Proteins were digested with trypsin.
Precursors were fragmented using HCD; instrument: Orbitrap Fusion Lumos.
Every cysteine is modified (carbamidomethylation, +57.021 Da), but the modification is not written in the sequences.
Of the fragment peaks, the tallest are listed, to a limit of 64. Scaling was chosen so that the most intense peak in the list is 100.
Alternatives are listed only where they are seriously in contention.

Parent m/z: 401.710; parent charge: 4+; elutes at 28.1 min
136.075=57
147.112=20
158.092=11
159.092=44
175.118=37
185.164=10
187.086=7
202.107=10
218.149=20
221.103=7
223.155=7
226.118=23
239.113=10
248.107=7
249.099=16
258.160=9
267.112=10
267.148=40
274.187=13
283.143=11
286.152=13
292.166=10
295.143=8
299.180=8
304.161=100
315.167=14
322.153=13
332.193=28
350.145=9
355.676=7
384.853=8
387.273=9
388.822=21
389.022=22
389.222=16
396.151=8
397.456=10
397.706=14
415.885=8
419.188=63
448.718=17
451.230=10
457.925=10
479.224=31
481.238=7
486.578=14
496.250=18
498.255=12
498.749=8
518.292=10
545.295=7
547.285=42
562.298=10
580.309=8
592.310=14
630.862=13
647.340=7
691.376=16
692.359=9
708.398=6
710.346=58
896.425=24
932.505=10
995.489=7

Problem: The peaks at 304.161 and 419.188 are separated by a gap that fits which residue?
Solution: The step is 115.027; aspartate (D) has residue mass 115.027 and matches it.

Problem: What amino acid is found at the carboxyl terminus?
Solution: Residue: arginine (R).

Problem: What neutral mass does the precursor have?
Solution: Evaluating 4 × (m/z − 1.00728) gives 1602.811 Da.

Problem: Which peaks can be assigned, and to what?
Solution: 304.161 = y(2); 419.188 = y(3); 710.346 = y(5); 136.075 = imm. Y; 159.092 = imm. W; 547.285 = y(4); 175.118 = y(1); 479.224 = b(4)-NH3; 896.425 = y(6); 496.250 = b(4); 448.718 = y(6)^2+; 691.376 = b(6)-NH3; 397.706 = precursor-NH3^4+ M+1; 592.310 = b(5)-NH3; 286.152 = y(2)-H2O; 498.255 = y(7)^2+; 158.092 = y(1)-NH3; 397.456 = precursor-NH3^4+; 292.166 = internal YK; 562.298 = internal IVWY; 239.113 = internal TH; 415.885 = y(9)^3+; 995.489 = y(7); 481.238 = internal ETHI; 221.103 = internal TH-H2O; 355.676 = y(5)^2+; 708.398 = b(6)

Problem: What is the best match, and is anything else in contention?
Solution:
1. KETHIVWYKDER, probability 99%

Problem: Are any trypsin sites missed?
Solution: Missed after K1 and K9; count 2.

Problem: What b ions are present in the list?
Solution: b4 and b6.

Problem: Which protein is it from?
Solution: Myomesin-1 (Myom1, Q62234), residues 1367 to 1378.